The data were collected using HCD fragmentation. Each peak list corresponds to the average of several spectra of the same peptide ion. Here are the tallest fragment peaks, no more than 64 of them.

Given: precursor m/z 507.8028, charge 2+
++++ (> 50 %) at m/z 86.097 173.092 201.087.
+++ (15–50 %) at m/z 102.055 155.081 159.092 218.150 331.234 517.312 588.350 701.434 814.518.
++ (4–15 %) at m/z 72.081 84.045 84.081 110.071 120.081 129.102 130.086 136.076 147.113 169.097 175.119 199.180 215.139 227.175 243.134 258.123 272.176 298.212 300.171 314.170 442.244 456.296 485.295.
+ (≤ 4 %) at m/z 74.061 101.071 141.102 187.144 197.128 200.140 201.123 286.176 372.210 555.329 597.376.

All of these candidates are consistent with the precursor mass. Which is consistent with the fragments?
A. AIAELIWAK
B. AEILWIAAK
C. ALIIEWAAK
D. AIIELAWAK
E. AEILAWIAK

Candidate E: AEILAWIAK. The number of matched b and y ions is 3 for A, 7 for B, 3 for C, 4 for D and 9 for E.

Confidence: 0.99
Labelled peaks:
mz,ion
86.097,Imm-L/I
201.087,b2
173.092,a2
701.434,y6
588.350,y5
814.518,y7
102.055,Imm-E
218.150,y2
159.092,Imm-W
331.234,y3
517.312,y4
314.170,b3
199.180,int. IL-CO
258.123,int. AW
147.113,y1
272.176,int. WI-CO
129.102,y1-H2O
215.139,int. EI-CO
227.175,int. IL
298.212,int. ILA
84.081,Imm-K-NH3
130.086,y1-NH3
84.045,Imm-E-H2O
300.171,int. WI
442.244,int. AWIA
243.134,int. EI
200.140,y2-H2O
201.123,y2-NH3
286.176,a3